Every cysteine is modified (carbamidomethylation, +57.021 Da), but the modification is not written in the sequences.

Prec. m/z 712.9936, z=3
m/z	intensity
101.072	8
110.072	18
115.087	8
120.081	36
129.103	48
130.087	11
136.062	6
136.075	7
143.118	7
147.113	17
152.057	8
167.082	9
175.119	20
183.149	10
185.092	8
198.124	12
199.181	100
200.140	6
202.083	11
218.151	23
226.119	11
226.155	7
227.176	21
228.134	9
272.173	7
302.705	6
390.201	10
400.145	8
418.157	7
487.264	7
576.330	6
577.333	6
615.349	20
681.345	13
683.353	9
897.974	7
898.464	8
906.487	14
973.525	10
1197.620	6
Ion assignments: no assignments
Possible peptides: no peptide assigned

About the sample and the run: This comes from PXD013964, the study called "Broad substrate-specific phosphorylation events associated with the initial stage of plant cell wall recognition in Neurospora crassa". Sample organism: Neurospora crassa. Sample conditions: strain: FGSC 2489; genotype: wild type; medium: Vogel's salts, pre-grown on 2% sucrose; treatment: D-xylose; dose: 2 mM; time: 2 minute; extract: IMAC phosphopeptide enrichment. Acquisition was done on Q Exactive.